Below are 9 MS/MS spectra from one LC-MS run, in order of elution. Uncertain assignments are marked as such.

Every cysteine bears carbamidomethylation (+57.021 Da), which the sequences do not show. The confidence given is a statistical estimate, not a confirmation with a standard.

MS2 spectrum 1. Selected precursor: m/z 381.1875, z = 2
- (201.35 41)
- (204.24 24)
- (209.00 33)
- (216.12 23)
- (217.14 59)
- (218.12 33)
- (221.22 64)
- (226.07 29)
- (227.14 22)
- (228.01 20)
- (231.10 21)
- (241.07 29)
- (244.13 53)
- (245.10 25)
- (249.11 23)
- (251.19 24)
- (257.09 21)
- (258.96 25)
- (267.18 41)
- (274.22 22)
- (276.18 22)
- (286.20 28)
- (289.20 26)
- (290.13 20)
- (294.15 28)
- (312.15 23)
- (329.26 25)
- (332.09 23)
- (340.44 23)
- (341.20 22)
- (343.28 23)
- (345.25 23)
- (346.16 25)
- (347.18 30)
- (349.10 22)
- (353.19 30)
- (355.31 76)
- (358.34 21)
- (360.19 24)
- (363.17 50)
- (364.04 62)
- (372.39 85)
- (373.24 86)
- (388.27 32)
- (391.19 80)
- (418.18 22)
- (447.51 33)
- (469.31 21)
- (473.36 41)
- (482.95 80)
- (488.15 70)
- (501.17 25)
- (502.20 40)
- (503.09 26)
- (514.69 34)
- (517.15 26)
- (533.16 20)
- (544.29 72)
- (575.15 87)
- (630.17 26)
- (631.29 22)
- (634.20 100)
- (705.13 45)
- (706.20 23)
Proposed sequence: none found

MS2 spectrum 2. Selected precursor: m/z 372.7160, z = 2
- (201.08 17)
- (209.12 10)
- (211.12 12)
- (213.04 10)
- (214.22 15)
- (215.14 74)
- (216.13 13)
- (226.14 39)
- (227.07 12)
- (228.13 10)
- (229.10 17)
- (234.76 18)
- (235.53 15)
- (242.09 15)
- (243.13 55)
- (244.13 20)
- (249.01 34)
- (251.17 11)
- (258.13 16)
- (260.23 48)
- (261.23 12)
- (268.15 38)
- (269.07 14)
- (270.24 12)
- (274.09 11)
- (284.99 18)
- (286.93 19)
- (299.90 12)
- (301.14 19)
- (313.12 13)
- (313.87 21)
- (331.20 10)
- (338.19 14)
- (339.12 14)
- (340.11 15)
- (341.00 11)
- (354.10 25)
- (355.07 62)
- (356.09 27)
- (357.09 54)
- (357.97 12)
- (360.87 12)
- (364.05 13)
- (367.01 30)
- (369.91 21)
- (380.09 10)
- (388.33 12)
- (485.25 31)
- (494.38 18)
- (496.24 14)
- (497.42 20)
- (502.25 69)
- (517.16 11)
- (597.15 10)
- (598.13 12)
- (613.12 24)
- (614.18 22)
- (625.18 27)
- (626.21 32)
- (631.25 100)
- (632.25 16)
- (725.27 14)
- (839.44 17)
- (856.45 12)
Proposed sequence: LENAGLK
Certainty: medium
Runners-up: none
Ions assigned: 260.23 y2 | 388.33 y4 | 502.25 y5 | 631.25 y6 | 243.13 b2 | 357.09 b3 | 485.25 b5 | 340.11 b3-17 | 215.14 a2 | 357.97 b3 iso1 | 632.25 y6 iso1

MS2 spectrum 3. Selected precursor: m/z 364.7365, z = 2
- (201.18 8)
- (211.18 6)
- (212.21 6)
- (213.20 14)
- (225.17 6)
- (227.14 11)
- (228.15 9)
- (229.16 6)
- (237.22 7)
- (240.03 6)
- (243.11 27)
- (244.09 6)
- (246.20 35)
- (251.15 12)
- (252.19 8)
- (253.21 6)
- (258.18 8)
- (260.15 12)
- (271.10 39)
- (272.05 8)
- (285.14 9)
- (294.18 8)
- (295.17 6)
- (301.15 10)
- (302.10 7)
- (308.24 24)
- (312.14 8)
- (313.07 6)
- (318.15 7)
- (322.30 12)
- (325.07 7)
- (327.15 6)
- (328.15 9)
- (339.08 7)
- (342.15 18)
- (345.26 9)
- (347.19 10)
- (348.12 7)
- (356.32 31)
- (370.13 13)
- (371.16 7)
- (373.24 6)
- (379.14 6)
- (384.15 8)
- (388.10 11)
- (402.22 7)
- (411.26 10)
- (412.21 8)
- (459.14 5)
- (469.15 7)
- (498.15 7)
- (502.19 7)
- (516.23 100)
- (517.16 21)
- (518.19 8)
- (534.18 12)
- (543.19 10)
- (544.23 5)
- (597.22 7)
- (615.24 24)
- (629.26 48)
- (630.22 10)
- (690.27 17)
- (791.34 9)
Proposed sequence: VLGGGVVK
Certainty: fairly high
Runners-up: none
Bonds covered: 6 of 7
Source protein: DNA repair protein RadA (radA, P37572)
Order taken from the database: V7-K8
Ions assigned: 246.20 y2 | 345.26 y3 | 402.22 y4 | 459.14 y5 | 516.23 y6 | 629.26 y7 | 213.20 b2 | 384.15 b5 | 328.15 y3-17 | 517.16 y6 iso1 | 630.22 y7 iso1

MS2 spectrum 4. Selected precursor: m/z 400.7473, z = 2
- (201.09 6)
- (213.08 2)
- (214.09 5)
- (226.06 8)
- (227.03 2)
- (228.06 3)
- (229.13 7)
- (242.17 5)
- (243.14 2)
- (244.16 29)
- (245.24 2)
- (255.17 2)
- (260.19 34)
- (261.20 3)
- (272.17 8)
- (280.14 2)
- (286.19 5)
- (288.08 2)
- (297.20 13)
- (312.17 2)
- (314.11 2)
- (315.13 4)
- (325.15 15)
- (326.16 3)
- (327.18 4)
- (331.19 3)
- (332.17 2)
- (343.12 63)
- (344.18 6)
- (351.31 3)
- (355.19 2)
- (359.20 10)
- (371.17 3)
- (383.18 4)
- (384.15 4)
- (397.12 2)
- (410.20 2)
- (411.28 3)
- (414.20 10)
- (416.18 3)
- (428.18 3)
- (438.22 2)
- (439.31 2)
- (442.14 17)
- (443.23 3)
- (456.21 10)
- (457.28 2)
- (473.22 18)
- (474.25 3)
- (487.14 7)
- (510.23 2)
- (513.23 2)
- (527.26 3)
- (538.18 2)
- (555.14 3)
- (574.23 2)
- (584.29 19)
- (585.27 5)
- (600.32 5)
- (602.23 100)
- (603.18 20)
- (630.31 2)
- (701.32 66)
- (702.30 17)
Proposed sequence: VVENVLK
Certainty: fairly high
Runners-up: none
Bonds covered: 5 of 6
Source protein: Putative aliphatic sulfonates-binding protein (ssuA, P40400)
Order taken from the database: L6-K7
Ions assigned: 260.19 y2 | 359.20 y3 | 473.22 y4 | 602.23 y5 | 701.32 y6 | 442.14 b4 | 456.21 y4-17 | 584.29 y5-18 | 414.20 a4 | 443.23 b4 iso1 | 457.28 y4-17 iso1 | 474.25 y4 iso1 | 603.18 y5 iso1 | 702.30 y6 iso1

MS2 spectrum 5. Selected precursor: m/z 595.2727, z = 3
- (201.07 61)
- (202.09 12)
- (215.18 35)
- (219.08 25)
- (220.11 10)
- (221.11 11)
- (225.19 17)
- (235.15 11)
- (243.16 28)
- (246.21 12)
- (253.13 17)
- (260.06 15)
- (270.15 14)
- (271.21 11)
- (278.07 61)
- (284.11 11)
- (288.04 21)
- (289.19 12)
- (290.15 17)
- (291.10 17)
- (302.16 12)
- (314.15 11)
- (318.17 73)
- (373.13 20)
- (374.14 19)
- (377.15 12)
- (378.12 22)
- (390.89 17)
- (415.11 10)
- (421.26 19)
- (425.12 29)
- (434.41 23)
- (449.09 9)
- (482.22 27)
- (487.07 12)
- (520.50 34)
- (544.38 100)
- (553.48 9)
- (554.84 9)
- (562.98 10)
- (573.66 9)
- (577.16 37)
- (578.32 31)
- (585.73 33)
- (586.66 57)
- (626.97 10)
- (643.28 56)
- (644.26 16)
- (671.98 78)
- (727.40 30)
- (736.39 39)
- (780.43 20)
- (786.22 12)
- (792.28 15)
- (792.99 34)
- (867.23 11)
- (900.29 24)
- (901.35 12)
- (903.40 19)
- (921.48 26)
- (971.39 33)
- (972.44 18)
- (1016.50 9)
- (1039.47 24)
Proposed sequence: no reliable match

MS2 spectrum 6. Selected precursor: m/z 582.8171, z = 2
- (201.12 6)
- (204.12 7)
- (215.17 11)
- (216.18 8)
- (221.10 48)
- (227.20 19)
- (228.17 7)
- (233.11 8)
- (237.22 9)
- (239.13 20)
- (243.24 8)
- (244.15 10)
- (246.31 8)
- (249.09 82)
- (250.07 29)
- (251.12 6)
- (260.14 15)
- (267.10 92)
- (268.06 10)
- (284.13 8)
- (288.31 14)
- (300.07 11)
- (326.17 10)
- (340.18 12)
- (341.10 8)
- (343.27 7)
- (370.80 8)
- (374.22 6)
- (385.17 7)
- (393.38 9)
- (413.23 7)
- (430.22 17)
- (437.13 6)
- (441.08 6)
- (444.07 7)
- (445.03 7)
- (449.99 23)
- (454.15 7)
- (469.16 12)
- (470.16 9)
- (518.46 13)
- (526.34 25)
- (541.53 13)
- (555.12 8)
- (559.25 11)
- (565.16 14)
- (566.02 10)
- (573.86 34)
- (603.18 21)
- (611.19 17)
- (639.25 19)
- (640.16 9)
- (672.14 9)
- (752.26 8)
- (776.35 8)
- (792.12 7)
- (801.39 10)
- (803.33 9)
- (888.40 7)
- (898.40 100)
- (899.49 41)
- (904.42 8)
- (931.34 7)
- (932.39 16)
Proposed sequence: EHPELEGIIK
Certainty: high
Runners-up: none
Bonds covered: 6 of 9
Source protein: Choline-binding protein (opuBC, Q45462)
Order taken from the database: E4-L5, G7-I8, I9-K10
Ions assigned: 260.14 y2 | 430.22 y4 | 559.25 y5 | 801.39 y7 | 898.40 y8 | 449.99 y8^2 | 518.46 y9^2 | 267.10 b2 | 413.23 y4-17 | 249.09 b2-18 | 239.13 a2 | 573.86 prec-18^2 | 899.49 y8 iso1

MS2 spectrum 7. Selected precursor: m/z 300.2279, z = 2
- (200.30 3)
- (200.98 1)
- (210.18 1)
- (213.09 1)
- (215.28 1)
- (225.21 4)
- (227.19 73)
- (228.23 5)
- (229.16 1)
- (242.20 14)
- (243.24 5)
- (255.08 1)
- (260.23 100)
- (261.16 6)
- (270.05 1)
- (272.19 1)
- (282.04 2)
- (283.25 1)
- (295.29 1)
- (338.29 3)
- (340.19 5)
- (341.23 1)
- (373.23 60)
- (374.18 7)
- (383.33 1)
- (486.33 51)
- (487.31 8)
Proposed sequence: no reliable match

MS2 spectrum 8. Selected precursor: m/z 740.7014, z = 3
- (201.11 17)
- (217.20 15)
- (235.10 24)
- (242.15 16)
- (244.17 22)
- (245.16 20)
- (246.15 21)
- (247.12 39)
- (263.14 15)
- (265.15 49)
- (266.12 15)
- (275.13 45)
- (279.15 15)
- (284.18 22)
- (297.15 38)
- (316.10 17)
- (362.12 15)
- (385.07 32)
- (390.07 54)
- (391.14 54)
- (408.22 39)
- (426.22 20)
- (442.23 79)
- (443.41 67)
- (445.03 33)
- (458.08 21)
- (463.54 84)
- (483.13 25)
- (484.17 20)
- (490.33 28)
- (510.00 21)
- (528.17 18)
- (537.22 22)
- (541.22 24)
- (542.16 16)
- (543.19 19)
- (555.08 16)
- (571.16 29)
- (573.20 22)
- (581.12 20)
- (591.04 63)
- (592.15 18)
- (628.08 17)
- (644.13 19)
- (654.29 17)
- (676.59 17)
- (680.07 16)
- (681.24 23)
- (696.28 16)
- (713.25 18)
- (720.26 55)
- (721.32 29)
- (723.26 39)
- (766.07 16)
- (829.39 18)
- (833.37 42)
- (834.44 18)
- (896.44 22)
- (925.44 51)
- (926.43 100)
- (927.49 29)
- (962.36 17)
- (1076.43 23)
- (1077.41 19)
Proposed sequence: QKEEALQSVMNELETVTDR
Certainty: fairly high
Runners-up: none
Bonds covered: 7 of 18
Source protein: Nuclease SbcCD subunit C (sbcC, O06714)
Order taken from the database: Q1-S8, V9-M10, E14-T15, T17-R19
Ions assigned: 391.14 y3 | 490.33 y4 | 720.26 y6 | 833.37 y7 | 962.36 y8 | 1076.43 y9 | 654.29 y11^2 | 896.44 b8-18 | 573.20 y5-18 or b10^2 | 721.32 y6 iso1 | 834.44 y7 iso1 | 1077.41 y9 iso1

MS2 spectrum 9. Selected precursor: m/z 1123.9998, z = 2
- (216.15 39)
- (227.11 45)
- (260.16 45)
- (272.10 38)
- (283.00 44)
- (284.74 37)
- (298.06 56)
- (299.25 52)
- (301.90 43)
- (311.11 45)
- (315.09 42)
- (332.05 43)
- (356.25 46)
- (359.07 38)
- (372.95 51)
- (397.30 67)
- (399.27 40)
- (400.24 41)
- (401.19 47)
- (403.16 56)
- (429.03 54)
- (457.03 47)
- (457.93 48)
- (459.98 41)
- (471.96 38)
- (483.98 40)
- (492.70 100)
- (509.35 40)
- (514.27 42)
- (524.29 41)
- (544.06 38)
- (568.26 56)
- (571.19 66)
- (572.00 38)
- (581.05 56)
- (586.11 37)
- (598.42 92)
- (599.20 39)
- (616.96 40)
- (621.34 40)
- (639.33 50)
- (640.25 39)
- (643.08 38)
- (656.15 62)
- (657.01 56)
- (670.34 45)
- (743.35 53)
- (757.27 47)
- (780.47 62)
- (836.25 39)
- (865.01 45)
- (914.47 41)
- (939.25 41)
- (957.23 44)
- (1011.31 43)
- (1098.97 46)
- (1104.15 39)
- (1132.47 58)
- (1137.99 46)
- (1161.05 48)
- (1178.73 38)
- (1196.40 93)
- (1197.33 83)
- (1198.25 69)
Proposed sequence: none found

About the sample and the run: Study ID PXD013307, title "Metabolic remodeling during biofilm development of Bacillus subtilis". The sample is from Bacillus subtilis subsp. subtilis NCIB 3610 = ATCC 6051 = DSM 10. Experimental condition: strain: NCIB 3610; material: pellicle biofilm cells; time: 28 h. The peptides come from proteins digested with trypsin. Method used for fragmentation: HCD. Fragment masses are of low resolution, good to about 0.5 m/z.